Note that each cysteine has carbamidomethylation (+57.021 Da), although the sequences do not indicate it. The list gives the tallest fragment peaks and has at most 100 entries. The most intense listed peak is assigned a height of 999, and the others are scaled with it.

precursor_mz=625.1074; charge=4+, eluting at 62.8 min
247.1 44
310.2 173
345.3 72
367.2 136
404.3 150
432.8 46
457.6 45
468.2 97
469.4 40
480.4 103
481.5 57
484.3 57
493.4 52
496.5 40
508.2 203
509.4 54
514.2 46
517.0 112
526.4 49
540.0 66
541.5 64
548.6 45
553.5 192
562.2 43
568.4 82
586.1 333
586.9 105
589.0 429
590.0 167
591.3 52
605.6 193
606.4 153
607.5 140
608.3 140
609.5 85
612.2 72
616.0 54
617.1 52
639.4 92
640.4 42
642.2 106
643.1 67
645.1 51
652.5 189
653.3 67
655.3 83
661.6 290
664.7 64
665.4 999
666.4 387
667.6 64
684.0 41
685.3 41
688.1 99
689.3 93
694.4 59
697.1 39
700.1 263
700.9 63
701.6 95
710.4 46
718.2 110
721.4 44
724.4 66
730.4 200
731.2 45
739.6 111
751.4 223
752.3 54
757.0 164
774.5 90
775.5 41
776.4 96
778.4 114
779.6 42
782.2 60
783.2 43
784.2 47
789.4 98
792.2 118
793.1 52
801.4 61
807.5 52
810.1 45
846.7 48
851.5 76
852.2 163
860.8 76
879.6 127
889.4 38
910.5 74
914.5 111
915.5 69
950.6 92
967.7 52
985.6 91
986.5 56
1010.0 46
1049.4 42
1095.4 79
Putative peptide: KMHVIVVGAGLAGSGVAATLGQLGYK
ID confidence: 0.99
Competing matches: none
PTMs: none
Molecular formula: C112H189N31O31S
Theoretical neutral mass: 2496.3886 Da
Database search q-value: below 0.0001
Protein's organism: Cutibacterium granulosum
Measured neutral mass: 2496.400 Da
Residues the ladder does not order: K1-V7, G8-L11, G13-A17, Y25-K26
Explained peaks: 310.2 (y2), 367.2 (y3), 404.3 (b7++), 468.2 (b9++ or a4), 480.4 (y4), 517.0 (b17+++), 553.5 (b11++), 589.0 (b12++), 608.3 (y5), 661.6 (y14++), 665.4 (y6), 666.4 (y6 isotope), 688.1 (y15-H2O++), 697.1 (y15++), 774.5 (b17++), 778.4 (y7), 807.5 (b7), 810.1 (b18++), 879.6 (y8), 950.6 (y9)

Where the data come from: The sample is from Cutibacterium granulosum DSM 20700. The peptides come from proteins digested with trypsin. Instrument: Orbitrap Fusion Lumos, CID. Fragments were measured at unit resolution, so match them within 0.5 m/z.